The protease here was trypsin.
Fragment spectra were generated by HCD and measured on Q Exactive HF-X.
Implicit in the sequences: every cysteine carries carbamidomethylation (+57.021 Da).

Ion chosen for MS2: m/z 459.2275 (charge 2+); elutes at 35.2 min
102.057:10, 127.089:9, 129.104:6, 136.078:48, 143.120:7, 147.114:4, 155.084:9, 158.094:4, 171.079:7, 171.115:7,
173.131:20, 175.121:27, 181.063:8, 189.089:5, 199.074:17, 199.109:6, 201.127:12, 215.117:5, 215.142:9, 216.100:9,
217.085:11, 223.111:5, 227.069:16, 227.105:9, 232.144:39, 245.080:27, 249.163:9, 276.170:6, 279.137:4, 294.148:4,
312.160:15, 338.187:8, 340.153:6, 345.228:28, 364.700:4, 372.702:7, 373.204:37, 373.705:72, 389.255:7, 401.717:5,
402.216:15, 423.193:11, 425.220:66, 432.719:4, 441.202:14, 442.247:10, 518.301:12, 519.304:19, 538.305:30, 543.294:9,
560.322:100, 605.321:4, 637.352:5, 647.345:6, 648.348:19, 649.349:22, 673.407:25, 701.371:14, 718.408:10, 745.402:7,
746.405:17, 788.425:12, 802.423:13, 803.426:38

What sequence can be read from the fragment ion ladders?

With a charge of 2+, the precursor at m/z 459.2275 amounts to 916.440 Da as a neutral molecule.

y series read C-terminus first; origin at water plus a proton (19.018):
y1 175.121: +156.103 = R
y2 338.187: +163.066 = Y
y3 425.220: +87.033 = S
y4 538.305: +113.085 = L/I
y5 701.371: +163.066 = Y
MH+ minus the last y ion: 216.08 = a gap (could be D + T, or E + S, in either order)

What the steps support is [gap 216.08]YLSYR; they leave the rest open. L = Leu or Ile.

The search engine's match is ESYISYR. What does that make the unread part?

- ES: calculated 216.075, observed 216.08
Total: 916.429 Da calculated, 916.440 Da from the precursor.

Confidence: 99%
Peak assignments:
- 175.121: y1
- 338.187: y2
- 425.220: y3
- 538.305: y4
- 701.371: y5
- 217.085: b2
- 158.094: y1-17
- 199.074: b2-18
- 102.057: a1
- 189.089: a2
- 136.078: imm Y